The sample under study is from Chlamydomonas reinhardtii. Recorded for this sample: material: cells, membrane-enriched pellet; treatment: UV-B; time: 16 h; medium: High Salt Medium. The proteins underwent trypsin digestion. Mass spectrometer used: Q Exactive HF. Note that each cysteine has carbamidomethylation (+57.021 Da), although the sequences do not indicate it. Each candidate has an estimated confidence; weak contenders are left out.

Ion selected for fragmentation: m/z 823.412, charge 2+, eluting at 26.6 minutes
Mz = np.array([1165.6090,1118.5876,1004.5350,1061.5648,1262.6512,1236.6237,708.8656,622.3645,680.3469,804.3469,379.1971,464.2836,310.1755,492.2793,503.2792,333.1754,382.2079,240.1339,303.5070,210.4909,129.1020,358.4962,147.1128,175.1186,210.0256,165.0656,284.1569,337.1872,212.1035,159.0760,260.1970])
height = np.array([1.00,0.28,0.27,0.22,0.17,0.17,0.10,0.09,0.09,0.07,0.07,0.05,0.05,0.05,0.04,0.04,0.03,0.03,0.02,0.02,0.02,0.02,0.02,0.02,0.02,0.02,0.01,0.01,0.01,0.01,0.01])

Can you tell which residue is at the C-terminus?
It is lysine (K).

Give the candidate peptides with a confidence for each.
1. SAAGPGSGGPGLDGAALYK - near certain, 99%

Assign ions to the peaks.
147.1128: y1, 310.1755: y2, 622.3645: y6, 1004.5350: y10, 1061.5648: y11, 1118.5876: y12, 1262.6512: y14, 680.3469: y15++, 708.8656: y16++, 159.0760: b2, 129.1020: y1-H2O, 212.1035: b3-H2O

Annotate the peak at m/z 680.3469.
Ion y15++ is the peak at m/z 680.3469: the last 15 residues (PGSGGPGLDGAALYK), charge 2+.

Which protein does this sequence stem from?
Uncharacterized protein (CHLRE_07g313450v5, A0A2K3DII2), residues 294 to 312.

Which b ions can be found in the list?
b2.